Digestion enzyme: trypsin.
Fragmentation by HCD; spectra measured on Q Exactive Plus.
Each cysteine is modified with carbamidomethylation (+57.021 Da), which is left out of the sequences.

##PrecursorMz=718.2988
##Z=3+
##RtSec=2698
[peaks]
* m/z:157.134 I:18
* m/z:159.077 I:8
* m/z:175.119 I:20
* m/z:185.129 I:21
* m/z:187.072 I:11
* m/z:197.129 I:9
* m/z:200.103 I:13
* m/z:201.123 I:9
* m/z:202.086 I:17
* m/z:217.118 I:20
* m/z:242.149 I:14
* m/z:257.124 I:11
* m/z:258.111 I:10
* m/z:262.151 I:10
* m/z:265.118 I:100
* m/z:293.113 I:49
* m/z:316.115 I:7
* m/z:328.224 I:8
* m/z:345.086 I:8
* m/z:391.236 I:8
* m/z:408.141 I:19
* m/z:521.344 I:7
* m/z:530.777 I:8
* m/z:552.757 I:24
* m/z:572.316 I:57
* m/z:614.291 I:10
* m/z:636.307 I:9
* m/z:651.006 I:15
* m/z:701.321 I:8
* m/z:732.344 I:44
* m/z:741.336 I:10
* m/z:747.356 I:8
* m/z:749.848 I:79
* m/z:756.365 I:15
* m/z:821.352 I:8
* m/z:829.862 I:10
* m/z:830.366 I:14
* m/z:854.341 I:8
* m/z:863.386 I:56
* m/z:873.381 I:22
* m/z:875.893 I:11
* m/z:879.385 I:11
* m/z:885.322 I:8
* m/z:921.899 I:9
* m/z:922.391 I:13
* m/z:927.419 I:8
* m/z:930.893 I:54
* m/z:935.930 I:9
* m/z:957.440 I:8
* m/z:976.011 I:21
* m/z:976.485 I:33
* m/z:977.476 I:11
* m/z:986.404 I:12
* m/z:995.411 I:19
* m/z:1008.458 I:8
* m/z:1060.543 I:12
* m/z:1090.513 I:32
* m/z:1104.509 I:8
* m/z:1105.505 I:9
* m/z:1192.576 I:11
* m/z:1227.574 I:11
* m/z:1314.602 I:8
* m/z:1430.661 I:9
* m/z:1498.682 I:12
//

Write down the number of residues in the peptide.
Number of residues: 18.

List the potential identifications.
1) YEDSCPSSHNIMCPNVSR [0.99]

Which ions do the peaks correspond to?
265.118 → a_2
749.848 → y_13(2+)
572.316 → y_5
863.386 → y_7
930.893 → y_16(2+)
293.113 → b_2
732.344 → y_6
1090.513 → y_9
873.381 → y_15(2+)
175.119 → y_1
995.411 → y_17(2+)
408.141 → b_3
830.366 → y_14(2+) iso1
1498.682 → y_13
986.404 → y_17-H2O(2+)
1227.574 → y_10
829.862 → y_14(2+)
614.291 → y_10(2+)
741.336 → y_13-NH3(2+)
262.151 → y_2
636.307 → internal PSSHNI
701.321 → y_12(2+)
821.352 → y_14-NH3(2+)
1314.602 → y_11

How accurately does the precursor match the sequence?
Error -1.2 ppm vs. calculated m/z 718.2997.

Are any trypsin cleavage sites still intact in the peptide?
No missed sites.